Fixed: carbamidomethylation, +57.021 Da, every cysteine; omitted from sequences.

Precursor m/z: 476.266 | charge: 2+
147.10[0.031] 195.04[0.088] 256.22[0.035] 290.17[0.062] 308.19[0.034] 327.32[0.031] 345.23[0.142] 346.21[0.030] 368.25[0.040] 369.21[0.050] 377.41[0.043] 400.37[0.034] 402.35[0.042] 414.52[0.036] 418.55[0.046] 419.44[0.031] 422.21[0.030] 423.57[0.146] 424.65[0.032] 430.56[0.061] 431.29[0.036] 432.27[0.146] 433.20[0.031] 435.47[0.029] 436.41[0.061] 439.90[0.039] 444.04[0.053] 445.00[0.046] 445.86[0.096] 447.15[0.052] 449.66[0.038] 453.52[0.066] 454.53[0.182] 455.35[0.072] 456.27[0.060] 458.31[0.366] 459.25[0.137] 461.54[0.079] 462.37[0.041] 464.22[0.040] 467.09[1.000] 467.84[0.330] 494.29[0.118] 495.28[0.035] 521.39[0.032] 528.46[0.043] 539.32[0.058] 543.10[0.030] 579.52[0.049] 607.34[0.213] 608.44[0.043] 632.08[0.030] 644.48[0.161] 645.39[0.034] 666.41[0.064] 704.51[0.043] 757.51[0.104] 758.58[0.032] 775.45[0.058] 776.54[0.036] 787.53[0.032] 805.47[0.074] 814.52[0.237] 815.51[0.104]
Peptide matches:
1. HGLGELPTK [very strong, 99%]
Molecular formula: C42H70N12O13; Calculated monoisotopic mass: 950.5185 Da; Cleavages seen: 7 of 8; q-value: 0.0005; Protein: Uncharacterized glycosyltransferase YwdF (ywdF, P39614); Position in protein: 226-234; Organism: Bacillus subtilis; Order taken from the database: G4-E5
Fragment ions: 147.10 = y1+, 195.04 = b2+, 290.17 = b3-H2O+, 308.19 = b3+, 327.32 = y3-H2O+, 345.23 = y3+, 458.31 = y4+, 459.25 = y4+ M+1, 467.09 = precursor-H2O++, 494.29 = b5+, 495.28 = b5+ M+1, 607.34 = b6+, 608.44 = b6+ M+1, 644.48 = y6+, 645.39 = y6+ M+1, 704.51 = b7+, 757.51 = y7+, 758.58 = y7+ M+1, 787.53 = b8-H2O+, 805.47 = b8+, 814.52 = y8+, 815.51 = y8+ M+1

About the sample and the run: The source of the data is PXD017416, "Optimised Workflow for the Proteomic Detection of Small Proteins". Material from Bacillus subtilis subsp. subtilis str. 168 was analysed. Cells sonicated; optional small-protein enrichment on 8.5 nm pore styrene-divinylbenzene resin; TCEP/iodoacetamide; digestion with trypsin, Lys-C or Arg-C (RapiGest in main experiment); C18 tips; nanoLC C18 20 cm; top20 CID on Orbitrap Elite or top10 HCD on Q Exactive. The sample: strain: 168 trp+; material: cells; extract: Lys-C digest; method: LTQ Orbitrap Elite, CID. Cleavage enzyme: trypsin. Note that fragmentation was by CID. Low-resolution MS/MS; allow 0.5 m/z on fragment masses.